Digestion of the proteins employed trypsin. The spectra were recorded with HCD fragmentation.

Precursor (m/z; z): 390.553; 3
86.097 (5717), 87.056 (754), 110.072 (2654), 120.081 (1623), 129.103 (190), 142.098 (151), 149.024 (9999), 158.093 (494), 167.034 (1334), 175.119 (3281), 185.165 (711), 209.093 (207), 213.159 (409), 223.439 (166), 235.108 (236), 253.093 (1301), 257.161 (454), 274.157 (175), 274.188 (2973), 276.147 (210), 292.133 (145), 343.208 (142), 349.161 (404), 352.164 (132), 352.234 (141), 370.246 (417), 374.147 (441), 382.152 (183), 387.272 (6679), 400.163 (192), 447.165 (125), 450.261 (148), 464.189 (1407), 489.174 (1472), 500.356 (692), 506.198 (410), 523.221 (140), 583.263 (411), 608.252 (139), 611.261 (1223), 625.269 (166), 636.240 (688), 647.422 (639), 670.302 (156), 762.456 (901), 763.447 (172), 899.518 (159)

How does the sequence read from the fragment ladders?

At charge 3+, a precursor m/z of 390.553 gives a neutral mass of 1168.637 Da.

Reading the y ions from the C-terminus, with water plus a proton (19.018) as the start:
y1 175.119: +156.101 = R
y2 274.188: +99.069 = V
y3 387.272: +113.084 = L/I
y4 500.356: +113.084 = L/I
y5 647.422: +147.066 = F
y6 762.456: +115.034 = D
y7 899.518: +137.062 = H
What remains between the final y ion and the whole peptide (MH+)? 270.13 = a mass that would fit N + R

Reading the b ions from the N-terminus, with a proton (1.007) as the start:
b 523.221: +522.214 = a gap, left open
b 670.302: +147.081 = F

Partial sequence: (270.13 Da)HDFLLVR. Leu and Ile weigh the same, so both are written L.

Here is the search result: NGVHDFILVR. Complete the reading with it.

Gap 270.13 -> NGV (270.133)
Whole peptide: calculated 1168.635 Da, measured 1168.637.

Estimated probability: 99%
Assigned peaks: 86.097 = imm(L/I) | 87.056 = a1 | 110.072 = imm(H) | 120.081 = imm(F) | 158.093 = y1-NH3 | 175.119 = y1 | 185.165 = LV-CO internal | 213.159 = LV internal | 253.093 = HD internal | 257.161 = y2-NH3 | 274.188 = y2 | 352.164 = VHD internal | 370.246 = y3-NH3 | 387.272 = y3 | 400.163 = HDF internal | 450.261 = y7^2 | 500.356 = y4 | 506.198 = b5-NH3 | 523.221 = b5 | 647.422 = y5 | 670.302 = b6 | 762.456 = y6 | 899.518 = y7